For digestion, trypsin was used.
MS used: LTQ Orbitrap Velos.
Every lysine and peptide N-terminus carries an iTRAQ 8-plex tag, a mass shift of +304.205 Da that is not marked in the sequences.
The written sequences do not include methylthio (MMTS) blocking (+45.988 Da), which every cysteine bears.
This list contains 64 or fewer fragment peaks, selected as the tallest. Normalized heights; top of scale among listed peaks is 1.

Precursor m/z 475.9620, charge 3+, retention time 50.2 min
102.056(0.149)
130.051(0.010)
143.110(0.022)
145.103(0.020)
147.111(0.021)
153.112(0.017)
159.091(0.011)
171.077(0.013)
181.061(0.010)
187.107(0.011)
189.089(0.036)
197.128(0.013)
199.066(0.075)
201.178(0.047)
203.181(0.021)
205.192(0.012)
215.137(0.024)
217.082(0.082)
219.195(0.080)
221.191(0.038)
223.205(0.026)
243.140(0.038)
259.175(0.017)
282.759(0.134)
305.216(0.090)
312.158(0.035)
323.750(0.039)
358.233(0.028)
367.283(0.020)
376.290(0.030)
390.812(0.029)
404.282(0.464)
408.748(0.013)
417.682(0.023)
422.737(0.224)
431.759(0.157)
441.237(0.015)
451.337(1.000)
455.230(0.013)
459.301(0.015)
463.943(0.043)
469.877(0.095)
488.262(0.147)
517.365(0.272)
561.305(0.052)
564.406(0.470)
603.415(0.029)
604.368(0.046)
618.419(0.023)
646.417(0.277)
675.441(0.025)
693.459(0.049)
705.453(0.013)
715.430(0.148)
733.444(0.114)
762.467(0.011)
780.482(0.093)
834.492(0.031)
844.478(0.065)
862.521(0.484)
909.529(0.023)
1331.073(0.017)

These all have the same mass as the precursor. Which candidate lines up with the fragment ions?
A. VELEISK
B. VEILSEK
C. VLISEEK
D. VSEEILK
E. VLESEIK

E, sequence VLESEIK. The counts of b and y ions that match are 3 for A, 3 for B, 3 for C, 2 for D and 8 for E.

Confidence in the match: 0.98
Matched peaks: 564.41 (y_2) | 404.28 (b_1) | 646.42 (b_3) | 517.37 (b_2) | 102.06 (imm. E) | 715.43 (b_4-H2O) | 733.44 (b_4) | 780.48 (y_4) | 305.22 (tag ion) | 844.48 (b_5-H2O) | 693.46 (y_3) | 376.29 (a_1) | 675.44 (y_3-H2O) | 618.42 (a_3) | 909.53 (y_5) | 705.45 (a_4) | 762.47 (y_4-H2O)